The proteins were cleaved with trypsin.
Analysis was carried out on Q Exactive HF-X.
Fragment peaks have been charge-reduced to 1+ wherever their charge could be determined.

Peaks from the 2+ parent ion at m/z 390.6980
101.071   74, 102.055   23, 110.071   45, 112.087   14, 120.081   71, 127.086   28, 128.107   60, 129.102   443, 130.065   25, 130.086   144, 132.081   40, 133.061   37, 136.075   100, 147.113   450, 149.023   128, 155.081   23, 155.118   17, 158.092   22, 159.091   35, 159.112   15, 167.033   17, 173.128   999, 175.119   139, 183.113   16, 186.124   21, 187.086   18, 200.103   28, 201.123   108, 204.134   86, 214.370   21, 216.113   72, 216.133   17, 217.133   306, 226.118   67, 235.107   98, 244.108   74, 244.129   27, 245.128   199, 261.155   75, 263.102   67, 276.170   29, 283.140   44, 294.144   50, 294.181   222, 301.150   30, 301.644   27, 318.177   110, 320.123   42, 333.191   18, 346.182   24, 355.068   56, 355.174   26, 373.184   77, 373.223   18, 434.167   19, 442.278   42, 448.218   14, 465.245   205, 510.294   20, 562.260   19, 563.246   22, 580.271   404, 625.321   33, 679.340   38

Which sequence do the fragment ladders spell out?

Precursor neutral mass is 779.381 Da (m/z 390.6980, charge state 2+).

y ions: C-terminus first, starting mass water plus a proton (19.018):
y1 147.113: +128.095 = K
y2 261.155: +114.042 = N
y3 318.177: +57.022 = G
y4 465.245: +147.068 = F
y5 580.271: +115.026 = D
y6 679.340: +99.069 = V
MH+ minus the last y ion: 101.05 = T

Peptide match TVDFGNK; calc. mass 779.381 Da.

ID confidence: confident, 99%
Explained peaks: 147.11 y1+ +K | 261.16 y2+ +N | 318.18 y3+ +G | 465.25 y4+ +F | 580.27 y5+ +D | 679.34 y6+ +V | 201.12 b2+ +TV | 129.10 y1-H2O+ | 130.09 y1-NH3+ | 244.13 y2-NH3+ | 301.15 y3-NH3+ | 448.22 y4-NH3+ | 562.26 y5-H2O+ | 563.25 y5-NH3+ | 183.11 b2-H2O+ | 173.13 a2+ | 235.11 internal DF-CO | 263.10 internal DF | 320.12 internal DFG | 434.17 internal DFGN | 120.08 imm(F)